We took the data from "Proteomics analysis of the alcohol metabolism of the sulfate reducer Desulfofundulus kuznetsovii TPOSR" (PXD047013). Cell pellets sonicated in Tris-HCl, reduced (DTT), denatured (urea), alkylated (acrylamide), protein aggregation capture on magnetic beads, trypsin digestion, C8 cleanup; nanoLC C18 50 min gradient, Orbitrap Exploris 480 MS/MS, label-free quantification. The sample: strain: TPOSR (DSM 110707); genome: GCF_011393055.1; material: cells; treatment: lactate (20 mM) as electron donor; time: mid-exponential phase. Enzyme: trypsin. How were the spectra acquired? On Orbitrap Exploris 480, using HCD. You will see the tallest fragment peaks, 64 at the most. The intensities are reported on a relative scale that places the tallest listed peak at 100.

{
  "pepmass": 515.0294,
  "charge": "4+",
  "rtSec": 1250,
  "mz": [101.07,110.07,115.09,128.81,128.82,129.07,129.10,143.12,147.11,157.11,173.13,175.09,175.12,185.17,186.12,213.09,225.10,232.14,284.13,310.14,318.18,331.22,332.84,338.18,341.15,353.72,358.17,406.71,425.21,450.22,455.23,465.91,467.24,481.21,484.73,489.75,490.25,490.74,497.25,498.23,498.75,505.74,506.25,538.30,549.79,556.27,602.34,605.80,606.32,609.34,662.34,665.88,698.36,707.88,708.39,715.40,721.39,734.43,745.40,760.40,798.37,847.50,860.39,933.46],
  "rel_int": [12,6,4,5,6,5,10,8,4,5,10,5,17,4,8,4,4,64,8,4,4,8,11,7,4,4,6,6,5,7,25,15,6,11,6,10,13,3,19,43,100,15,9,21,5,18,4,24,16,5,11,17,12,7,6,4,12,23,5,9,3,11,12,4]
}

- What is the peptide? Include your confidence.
  SLSHLPVIVDPSHATGDRR
Match confidence: 99%
Alternatives: -

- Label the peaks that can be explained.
  175.12 y1, 331.22 y2, 338.18 y6++, 406.71 y7++, 450.22 y8++, 498.75 y9++, 332.84 y9+++, 556.27 y10++, 605.80 y11++, 662.34 y12++, 760.40 y14++, 425.21 b4, 538.30 b5, 318.18 b6++, 734.43 b7, 847.50 b8, 157.11 y1-H2O, 489.75 y9-H2O++, 173.13 a2, 213.09 internal DP, 225.10 internal SH, 110.07 imm. H

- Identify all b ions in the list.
  b4, b5, b6, b7 and b8.

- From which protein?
  3-deoxy-D-arabinoheptulosonate-7-phosphate synthase (SAMN02745219_00384, A0A1M6BBX5, Desulfofundulus thermosubterraneus), residues 260 to 278.

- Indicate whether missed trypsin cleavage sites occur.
  1; cleavage was missed after R18.

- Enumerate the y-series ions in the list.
  y1, y2, y6, y7, y8, y9, y10, y11, y12 and y14.